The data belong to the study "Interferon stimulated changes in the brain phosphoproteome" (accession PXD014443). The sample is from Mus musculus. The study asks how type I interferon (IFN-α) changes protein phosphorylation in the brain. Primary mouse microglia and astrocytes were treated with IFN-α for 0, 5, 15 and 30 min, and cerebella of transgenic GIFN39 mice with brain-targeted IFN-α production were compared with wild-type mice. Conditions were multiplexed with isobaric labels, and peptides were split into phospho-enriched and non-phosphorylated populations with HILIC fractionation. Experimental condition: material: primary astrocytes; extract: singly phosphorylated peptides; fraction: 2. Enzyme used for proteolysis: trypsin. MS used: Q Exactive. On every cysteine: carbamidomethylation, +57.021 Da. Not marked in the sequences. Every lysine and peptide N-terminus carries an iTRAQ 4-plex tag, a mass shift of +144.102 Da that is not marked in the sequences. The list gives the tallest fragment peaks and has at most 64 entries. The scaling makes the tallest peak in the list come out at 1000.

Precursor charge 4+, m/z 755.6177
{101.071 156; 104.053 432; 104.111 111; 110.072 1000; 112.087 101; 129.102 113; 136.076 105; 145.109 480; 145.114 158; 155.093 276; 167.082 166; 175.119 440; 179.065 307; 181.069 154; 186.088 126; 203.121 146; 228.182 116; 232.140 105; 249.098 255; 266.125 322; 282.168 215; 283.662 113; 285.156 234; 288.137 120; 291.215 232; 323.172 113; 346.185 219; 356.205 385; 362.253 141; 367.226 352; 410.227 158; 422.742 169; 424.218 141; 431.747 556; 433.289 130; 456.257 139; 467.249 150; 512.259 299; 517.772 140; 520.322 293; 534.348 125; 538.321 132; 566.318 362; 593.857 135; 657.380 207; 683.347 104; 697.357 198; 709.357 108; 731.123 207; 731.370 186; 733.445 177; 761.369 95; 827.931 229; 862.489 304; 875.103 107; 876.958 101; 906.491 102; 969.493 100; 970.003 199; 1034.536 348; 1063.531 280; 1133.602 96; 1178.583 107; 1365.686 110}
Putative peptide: HQGVMVGMGQKDS[Phospho]YVGDEAQSKR
Confidence: 99%
Modifications: phosphorylation on S13
Formula: C115[13C]9H204N36[15N]3O42PS2
Share of listed intensity explained: 61%
Bond coverage: 11 of 22
Neutral mass: 3018.442 Da
Peak assignments:
110.072,immonium H
431.747,y6²⁺
145.109,tag ion
175.119,y1
104.053,immonium M
566.318,b4
367.226,y5²⁺
1034.536,y8
862.489,y6
1063.531,y17-H3PO4²⁺
285.156,int QGV
282.168,b1
731.123,p-H3PO4⁴⁺
970.003,y15-H3PO4²⁺ 13C
697.357,b5
731.370,p-H3PO4⁴⁺ 13C
733.445,y5
422.742,y6-H2O²⁺
410.227,b2
101.071,immonium Q
467.249,b3
517.772,y8²⁺
538.321,a4
186.088,int QG
534.348,y3
288.137,int GVM
283.662,b4²⁺
1365.686,y11-H3PO4
1178.583,y19-H3PO4²⁺
136.076,immonium Y
683.347,y11-H3PO4²⁺
112.087,immonium R-NH3
876.958,y13-H3PO4²⁺
969.493,y15-H3PO4²⁺
1133.602,y9